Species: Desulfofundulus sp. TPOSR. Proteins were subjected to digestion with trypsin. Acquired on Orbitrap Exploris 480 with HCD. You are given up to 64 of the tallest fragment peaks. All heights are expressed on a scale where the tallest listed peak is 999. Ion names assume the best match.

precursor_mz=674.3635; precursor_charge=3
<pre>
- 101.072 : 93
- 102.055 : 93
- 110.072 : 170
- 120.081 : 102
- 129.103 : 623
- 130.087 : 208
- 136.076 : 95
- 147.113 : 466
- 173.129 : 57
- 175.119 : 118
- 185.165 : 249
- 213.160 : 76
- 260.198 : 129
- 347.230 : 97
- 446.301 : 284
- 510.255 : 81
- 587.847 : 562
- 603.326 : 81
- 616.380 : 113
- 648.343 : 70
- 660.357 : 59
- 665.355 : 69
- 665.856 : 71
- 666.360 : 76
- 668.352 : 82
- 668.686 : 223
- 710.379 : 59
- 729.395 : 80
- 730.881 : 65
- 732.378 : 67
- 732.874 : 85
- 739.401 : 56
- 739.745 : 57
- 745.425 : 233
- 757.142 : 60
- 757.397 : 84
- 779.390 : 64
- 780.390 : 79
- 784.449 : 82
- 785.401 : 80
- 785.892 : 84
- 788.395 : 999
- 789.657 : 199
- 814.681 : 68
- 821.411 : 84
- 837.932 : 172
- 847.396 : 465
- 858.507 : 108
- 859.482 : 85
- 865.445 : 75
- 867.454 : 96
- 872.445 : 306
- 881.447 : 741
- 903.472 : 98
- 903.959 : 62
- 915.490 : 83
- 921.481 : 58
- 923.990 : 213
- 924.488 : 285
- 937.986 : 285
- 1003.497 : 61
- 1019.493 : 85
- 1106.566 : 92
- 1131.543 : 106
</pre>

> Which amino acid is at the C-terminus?
Lysine, symbol K.

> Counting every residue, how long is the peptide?
Its length is 18 residues.

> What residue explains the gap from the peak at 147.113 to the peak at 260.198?
Peak-to-peak difference 113.085; matches leucine or isoleucine (L/I), residue mass 113.084.

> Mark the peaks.
147.11 is y1+ +K, 260.20 is y2+ +I, 347.23 is y3+ +S, 446.30 is y4+ +V, 587.85 is y11++, 603.33 is b5+, 732.38 is b6+ +E, 847.40 is b7+ +D, 730.88 is b13++, 788.40 is b14++ +D, 837.93 is b15++ +V, 881.45 is b16++ +S, 937.99 is b17++ +I, 129.10 is y1-H2O+, 130.09 is y1-NH3+, 923.99 is y17-H2O++, 924.49 is y17-NH3++, 779.39 is b14-H2O++, 872.45 is b16-H2O++, 668.35 is precursor-H2O+++, 668.69 is precursor-NH3+++, 102.06 is immonium E, 120.08 is immonium F

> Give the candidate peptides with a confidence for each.
- RIFGEEDGRISLSDVSIK (99%)